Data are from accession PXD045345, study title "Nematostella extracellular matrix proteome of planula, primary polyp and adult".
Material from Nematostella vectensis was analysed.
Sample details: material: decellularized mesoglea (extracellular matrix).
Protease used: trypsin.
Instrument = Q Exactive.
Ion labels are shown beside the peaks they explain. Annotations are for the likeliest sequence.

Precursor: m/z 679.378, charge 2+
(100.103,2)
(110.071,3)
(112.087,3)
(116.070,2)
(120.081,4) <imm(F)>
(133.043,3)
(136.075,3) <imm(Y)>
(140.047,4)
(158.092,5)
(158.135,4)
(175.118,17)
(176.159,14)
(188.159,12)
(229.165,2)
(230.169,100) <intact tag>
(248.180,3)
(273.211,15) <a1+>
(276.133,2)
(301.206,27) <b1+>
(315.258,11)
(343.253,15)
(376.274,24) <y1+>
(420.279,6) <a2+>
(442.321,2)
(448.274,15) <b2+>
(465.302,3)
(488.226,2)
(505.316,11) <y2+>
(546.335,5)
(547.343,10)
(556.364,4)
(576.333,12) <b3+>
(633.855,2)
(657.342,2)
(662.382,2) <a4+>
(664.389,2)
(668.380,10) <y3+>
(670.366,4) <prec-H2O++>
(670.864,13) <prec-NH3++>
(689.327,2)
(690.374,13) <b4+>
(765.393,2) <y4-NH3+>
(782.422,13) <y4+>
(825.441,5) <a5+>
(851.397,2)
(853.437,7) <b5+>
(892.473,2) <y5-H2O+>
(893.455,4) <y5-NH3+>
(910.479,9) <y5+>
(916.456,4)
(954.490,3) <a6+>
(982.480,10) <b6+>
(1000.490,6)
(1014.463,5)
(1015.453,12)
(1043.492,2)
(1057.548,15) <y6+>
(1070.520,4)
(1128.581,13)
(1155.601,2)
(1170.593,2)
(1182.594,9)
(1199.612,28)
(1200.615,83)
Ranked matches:
- [TMT6plex]-AFQNYEK[TMT6plex] 99%
Formula: C57[13C]8H98N12[15N]2O17; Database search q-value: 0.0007; Measured neutral mass: 1356.741 Da; Stretches of unproven order: none